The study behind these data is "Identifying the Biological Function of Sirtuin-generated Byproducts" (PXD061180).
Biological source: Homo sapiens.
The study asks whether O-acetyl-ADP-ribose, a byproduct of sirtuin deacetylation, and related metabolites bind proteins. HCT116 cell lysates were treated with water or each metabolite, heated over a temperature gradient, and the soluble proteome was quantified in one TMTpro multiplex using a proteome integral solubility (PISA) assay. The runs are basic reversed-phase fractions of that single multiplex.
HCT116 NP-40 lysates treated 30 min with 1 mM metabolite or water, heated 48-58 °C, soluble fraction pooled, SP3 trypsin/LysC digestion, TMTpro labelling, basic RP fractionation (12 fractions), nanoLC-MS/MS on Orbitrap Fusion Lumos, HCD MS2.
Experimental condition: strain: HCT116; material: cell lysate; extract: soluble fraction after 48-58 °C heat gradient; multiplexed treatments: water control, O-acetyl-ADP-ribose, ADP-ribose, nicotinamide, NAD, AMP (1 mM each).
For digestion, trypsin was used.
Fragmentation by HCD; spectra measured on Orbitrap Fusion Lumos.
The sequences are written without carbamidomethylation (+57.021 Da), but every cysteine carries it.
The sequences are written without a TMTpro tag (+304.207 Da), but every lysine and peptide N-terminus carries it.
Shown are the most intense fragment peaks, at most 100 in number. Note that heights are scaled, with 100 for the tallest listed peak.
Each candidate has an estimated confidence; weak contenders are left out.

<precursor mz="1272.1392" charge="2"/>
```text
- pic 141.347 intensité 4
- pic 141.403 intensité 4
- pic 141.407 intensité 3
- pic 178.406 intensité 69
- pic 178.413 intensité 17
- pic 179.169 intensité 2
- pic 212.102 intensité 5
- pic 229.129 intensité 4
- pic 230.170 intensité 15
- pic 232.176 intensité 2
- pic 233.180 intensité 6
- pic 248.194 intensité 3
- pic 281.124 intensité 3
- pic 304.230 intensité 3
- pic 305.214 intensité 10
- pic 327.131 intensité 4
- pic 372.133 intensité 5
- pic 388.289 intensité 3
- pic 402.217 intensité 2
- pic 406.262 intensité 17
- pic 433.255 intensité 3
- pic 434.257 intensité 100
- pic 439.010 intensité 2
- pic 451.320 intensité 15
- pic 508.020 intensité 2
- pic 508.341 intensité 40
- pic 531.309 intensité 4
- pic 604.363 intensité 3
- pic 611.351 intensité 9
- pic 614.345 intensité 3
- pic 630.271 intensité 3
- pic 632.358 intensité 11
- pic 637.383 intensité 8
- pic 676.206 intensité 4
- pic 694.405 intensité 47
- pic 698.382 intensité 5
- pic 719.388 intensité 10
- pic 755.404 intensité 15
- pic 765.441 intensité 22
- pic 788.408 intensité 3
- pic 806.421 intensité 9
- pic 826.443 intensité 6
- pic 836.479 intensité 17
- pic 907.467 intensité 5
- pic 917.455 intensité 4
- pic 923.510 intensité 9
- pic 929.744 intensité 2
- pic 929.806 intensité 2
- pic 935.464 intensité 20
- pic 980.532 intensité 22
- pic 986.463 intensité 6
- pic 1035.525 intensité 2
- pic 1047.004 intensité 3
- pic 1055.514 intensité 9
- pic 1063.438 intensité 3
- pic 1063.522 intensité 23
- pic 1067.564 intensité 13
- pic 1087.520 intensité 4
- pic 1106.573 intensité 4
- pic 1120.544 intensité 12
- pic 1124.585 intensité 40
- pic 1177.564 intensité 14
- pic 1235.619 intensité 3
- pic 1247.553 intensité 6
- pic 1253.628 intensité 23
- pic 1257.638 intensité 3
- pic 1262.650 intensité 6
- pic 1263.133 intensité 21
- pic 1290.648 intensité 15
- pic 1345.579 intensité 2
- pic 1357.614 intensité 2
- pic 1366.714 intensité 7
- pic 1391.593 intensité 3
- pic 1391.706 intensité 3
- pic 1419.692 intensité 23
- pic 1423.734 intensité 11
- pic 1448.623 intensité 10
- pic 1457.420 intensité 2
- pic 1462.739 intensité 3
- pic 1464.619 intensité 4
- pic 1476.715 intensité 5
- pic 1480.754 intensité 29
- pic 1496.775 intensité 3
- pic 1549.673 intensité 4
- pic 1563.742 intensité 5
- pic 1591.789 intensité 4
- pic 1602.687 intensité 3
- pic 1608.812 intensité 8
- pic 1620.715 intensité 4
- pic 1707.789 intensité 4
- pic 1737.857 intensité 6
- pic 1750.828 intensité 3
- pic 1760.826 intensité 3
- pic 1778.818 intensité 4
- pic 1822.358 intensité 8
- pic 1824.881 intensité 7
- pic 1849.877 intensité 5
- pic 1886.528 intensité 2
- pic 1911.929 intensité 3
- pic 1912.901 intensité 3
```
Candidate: EPTSSEQGGLEGSGSAAGEGK [99%]
Mods: only the fixed ones
Formula: C92[13C]14H173N25[15N]4O42
Precursor mass error: -0.2 ppm
Cleavages seen: 20 of 20
Protein's organism: Homo sapiens
Order not fixed by the main ion series: none
Peak labels:
305.214: tag ion
406.262: a1
434.257: b1
451.320: y1
508.341: y2
531.309: b2
604.363: a3
614.345: b3-H2O
630.271: internal PTSSEQ
632.358: b3
637.383: y3
694.405: y4
719.388: b4
765.441: y5
788.408: b5-H2O
806.421: b5
836.479: y6
907.467: a6
917.455: b6-H2O
923.510: y7
935.464: b6
980.532: y8
1035.525: a7
1047.004: y20-NH3^2
1055.514: y20^2
1063.522: b7
1067.564: y9
1106.573: y10-H2O
1120.544: b8
1124.585: y10
1177.564: b9
1235.619: y11-H2O
1253.628: y11
1262.650: a10
1263.133: precursor-H2O^2
1290.648: b10
1366.714: y12
1419.692: b11
1423.734: y13
1462.739: y14-H2O
1476.715: b12
1480.754: y14
1563.742: b13
1591.789: y15-NH3
1608.812: y15
1707.789: b15
1737.857: y16
1760.826: b16-H2O
1824.881: y17
1849.877: b17
1911.929: y18